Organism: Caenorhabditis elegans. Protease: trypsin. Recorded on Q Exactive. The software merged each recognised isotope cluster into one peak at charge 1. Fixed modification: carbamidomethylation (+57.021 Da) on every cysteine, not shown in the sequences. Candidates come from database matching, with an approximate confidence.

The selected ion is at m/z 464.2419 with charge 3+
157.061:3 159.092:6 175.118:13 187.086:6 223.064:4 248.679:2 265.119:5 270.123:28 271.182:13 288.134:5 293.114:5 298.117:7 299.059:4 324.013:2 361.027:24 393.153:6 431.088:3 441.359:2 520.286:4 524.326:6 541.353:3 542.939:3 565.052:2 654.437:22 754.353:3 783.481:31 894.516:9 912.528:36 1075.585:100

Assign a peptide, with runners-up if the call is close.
{"EWYEELPLRR": "near certain, 99%"}

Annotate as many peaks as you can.
* 1075.585 = y8+
* 912.528 = y7+
* 783.481 = y6+
* 654.437 = y5+
* 175.118 = y1+
* 271.182 = y4++
* 894.516 = y7-H2O+
* 298.117 = b2-H2O+
* 524.326 = y4-NH3+
* 159.092 = imm. W
* 265.119 = int YE-CO
* 288.134 = a2+
* 293.114 = int YE
* 541.353 = y4+

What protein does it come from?
CBF1-interacting co-repressor CIR N-terminal domain-containing protein (CELE_Y18H1A.2, A0A3P6MY32), residues 140 to 149.